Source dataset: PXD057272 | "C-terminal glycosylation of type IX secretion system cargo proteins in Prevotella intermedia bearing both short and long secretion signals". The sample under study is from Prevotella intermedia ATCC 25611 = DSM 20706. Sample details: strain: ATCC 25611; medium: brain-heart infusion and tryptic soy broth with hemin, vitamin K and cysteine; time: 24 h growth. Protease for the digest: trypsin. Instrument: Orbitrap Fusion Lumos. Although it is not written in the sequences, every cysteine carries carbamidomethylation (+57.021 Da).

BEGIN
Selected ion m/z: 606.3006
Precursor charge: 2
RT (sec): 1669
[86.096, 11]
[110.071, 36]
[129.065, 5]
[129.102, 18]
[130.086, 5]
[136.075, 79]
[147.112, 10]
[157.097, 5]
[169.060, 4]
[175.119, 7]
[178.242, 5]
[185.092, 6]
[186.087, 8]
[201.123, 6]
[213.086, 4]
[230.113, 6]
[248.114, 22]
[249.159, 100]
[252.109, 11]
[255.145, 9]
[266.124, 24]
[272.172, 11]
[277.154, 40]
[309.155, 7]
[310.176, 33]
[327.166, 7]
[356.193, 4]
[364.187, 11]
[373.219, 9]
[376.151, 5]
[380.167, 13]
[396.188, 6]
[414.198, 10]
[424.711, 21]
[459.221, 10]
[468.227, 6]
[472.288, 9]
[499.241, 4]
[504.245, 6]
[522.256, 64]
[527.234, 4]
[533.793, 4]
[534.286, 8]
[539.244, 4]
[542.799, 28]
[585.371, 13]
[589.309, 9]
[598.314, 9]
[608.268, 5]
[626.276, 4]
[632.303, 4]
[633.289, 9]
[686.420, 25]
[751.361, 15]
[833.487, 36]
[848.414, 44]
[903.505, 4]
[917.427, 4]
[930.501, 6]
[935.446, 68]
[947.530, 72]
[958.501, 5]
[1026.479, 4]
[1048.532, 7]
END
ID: YLSPTQPDYK (very high)
PTMs: none | Elemental formula: C56H82N12O18 | Monoisotopic mass: 1210.5870 Da | Mass error: -0.3 ppm | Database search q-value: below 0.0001 | Observed mass: 1210.587 Da | Residues whose order the peaks leave open: T5-Q6, P7-D8
Annotated peaks: y_1 at 147.112, y_2 at 310.176, y_4 at 522.256, y_6 at 751.361, y_7 at 848.414, y_7 2+ at 424.711, y_8 at 935.446, y_8 2+ at 468.227, y_9 at 1048.532, b_2 at 277.154, b_3 at 364.187, y_1-H2O at 129.102, y_1-NH3 at 130.086, y_4-H2O at 504.245, y_5-H2O at 632.303, y_5-NH3 at 633.289, y_8-H2O 2+ at 459.221, a_2 at 249.159, int(SP-CO) at 157.097, int(SP) at 185.092, int(LS) at 201.123, int(PD) at 213.086, int(TQ) at 230.113, int(PTQ-H2O) at 309.155, int(PTQ) at 327.166, int(PDY) at 376.151, int(SPTQ) at 414.198, int(PTQPD) at 539.244, immonium L/I at 86.096, immonium Y at 136.075